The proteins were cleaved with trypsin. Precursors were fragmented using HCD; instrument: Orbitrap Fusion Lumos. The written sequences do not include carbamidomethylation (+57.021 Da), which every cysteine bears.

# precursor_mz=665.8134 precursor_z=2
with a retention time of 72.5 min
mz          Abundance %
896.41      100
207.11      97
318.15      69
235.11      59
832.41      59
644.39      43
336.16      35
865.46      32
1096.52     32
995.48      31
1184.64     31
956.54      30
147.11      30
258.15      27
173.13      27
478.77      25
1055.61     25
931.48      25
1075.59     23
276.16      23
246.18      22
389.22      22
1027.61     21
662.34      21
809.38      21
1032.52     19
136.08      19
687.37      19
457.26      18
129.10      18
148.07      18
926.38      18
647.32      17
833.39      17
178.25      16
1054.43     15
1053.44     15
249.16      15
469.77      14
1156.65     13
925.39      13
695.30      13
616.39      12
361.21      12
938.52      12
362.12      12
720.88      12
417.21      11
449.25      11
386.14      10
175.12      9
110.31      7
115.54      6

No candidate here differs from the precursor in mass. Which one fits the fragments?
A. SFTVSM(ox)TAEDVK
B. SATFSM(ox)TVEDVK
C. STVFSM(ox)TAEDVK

SFTVSM(ox)TAEDVK, option A.

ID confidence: 99%
Ions assigned:
| m/z | ion |
|---|---|
| 896.41 | y8 |
| 207.11 | a2 |
| 318.15 | b3-18 |
| 235.11 | b2 |
| 832.41 | y8-64 |
| 336.16 | b3 |
| 1096.52 | y10 |
| 995.48 | y9 |
| 147.11 | y1 |
| 931.48 | y9-64 |
| 246.18 | y2 |
| 662.34 | y6 |
| 809.38 | y7 |
| 1032.52 | y10-64 |
| 129.10 | y1-18 |
| 361.21 | y3 |
| 417.21 | b4-18 |